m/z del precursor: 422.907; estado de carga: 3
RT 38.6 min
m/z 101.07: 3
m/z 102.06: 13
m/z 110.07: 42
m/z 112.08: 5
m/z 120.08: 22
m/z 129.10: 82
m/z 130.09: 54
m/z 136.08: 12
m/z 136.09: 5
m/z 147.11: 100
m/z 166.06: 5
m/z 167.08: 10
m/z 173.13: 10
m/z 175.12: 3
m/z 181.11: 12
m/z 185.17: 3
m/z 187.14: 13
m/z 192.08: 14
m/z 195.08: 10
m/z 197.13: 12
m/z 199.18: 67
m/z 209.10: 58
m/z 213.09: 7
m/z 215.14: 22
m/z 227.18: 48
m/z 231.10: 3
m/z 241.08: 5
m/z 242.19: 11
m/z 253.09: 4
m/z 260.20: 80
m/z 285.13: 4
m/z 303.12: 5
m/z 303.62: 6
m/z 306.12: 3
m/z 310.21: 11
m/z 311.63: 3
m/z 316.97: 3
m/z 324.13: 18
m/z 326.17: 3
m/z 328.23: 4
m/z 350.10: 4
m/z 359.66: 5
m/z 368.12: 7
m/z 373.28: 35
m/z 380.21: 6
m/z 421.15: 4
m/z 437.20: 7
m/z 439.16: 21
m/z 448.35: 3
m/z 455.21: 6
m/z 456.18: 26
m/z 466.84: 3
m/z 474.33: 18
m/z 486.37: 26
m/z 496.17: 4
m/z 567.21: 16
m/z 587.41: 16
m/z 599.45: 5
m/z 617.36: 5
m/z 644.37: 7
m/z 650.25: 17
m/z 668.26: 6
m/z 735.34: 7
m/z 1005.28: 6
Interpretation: AHDDQTLLIIK (near certain, 99%)
Mods: none; Calculated monoisotopic mass: 1265.6980 Da; Matched intensity: 73%; Residues the ladder does not order: A1-H2
Marked peaks:
101.07,imm Q
110.07,imm H
129.10,y1-H2O
130.09,y1-NH3
147.11,y1
181.11,a2
187.14,y3++
197.13,int TL-H2O
199.18,int LL-CO
209.10,b2
215.14,int TL
227.18,int LL
242.19,y2-H2O
253.09,int HD
260.20,y2
306.12,b3-H2O
324.13,b3
368.12,int HDD
373.28,y3
421.15,b4-H2O
439.16,b4
486.37,y4
567.21,b5
599.45,y5
650.25,b6-H2O
668.26,b6

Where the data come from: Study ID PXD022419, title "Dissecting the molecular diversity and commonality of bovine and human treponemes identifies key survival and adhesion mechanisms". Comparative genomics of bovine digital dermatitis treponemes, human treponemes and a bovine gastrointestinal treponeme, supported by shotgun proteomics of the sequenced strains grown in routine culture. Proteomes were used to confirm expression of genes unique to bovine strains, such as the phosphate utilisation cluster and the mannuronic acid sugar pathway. Recorded for this sample: organism: Treponema pedis; material: cell pellet. Digestion protease: trypsin. Which instrument? Q Exactive.